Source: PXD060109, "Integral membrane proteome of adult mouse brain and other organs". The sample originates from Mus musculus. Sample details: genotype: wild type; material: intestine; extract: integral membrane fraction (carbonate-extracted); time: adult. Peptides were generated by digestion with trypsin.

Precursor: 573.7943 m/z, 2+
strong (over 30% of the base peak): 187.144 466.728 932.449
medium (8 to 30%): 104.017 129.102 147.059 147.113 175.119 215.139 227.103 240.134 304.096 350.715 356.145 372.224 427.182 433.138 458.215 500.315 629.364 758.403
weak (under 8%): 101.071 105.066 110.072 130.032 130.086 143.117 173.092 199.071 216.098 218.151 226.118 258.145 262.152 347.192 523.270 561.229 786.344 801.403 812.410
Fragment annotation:
y1 147.11
y3 372.22
y4 500.32
y5 629.36
y6 758.40
y7 932.45
y7^2 466.73
y8^2 523.27
b2 215.14
y1-18 129.10
y1-17 130.09
y2-17 258.15
y7-17^2 458.22
a2 187.14
int PQ 226.12
int C[+71.0371]E 304.10
int C[+71.0371]EE 433.14
int C[+71.0371]EEK 561.23
imm. Q 101.07
Assignment: TLC[+71.0371]EEKPQK, 0.90
Calculated mass: 1145.5751 Da; Intensity explained: 72%